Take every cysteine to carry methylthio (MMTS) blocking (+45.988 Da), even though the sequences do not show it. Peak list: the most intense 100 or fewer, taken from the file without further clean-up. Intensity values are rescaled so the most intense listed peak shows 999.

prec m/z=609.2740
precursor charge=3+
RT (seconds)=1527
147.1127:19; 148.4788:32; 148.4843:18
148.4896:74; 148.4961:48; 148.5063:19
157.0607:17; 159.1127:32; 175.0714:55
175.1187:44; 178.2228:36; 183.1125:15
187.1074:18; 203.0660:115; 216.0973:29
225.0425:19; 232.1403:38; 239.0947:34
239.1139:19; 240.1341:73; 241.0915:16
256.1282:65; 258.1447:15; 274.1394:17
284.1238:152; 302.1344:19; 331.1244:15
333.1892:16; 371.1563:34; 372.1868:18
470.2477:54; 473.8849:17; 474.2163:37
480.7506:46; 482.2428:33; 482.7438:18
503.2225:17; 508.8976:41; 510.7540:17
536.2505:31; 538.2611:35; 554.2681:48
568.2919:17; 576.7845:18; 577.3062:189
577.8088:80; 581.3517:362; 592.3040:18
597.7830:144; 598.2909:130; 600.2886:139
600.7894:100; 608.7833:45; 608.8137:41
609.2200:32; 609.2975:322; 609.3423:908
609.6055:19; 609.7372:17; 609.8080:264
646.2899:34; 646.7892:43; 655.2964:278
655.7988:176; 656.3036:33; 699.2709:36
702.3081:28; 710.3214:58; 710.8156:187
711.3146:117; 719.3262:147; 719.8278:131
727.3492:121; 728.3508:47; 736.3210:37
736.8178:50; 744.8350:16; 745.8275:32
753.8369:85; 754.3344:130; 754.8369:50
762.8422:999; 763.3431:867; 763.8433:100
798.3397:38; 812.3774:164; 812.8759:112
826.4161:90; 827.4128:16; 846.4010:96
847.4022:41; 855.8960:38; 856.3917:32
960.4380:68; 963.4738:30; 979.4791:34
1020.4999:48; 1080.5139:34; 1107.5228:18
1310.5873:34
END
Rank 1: N[Deamidated]SVSQDSSGHVEQHTGR
Probability correct: 99%
Mods: deamidation on N1
Formula: C71H112N26O31
Precursor error: +0.8 ppm
Bond coverage: 15 of 16
Protein match: Proliferation marker protein Ki-67 (Mki67, E9PVX6)
Taxon: Mus musculus
Order taken from the database: E12-Q13
Marked peaks: 159.1127: internal-SV-CO, 175.0714: a2, 175.1187: y1, 187.1074: internal-SV, 203.0660: b2, 216.0973: internal-SQ, 232.1403: y2, 239.1139: internal-HT, 274.1394: a3, 284.1238: b3-H2O, 302.1344: b3, 331.1244: internal-SQD, 333.1892: y3, 371.1563: b4-H2O, 470.2477: y4, 482.2428: y8^2, 482.7438: y8^2 M+1, 508.8976: y14^3, 510.7540: y9^2, 554.2681: y10^2, 597.7830: y11^2, 646.2899: y12-H2O^2, 646.7892: y12-NH3^2, 655.2964: y12^2, 655.7988: y12^2 M+1, 656.3036: y12^2 M+2, 710.3214: y6-NH3, 710.8156: y13-NH3^2, 711.3146: y13-NH3^2 M+1, 719.3262: y13^2, 719.8278: y13^2 M+1, 727.3492: y6, 728.3508: y6 M+1, 753.8369: y14-H2O^2, 754.3344: y14-NH3^2, 754.8369: y14-NH3^2 M+1, 762.8422: y14^2, 763.3431: y14^2 M+1, 763.8433: y14^2 M+2, 812.3774: y15^2, 812.8759: y15^2 M+1, 826.4161: y7, 827.4128: y7 M+1, 855.8960: y16^2, 856.3917: y16^2 M+1, 963.4738: y8, 1020.4999: y9, 1107.5228: y10

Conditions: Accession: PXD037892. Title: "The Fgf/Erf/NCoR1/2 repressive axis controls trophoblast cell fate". This one is from Mus musculus. The protease here was trypsin. MS2 fragmentation method: HCD.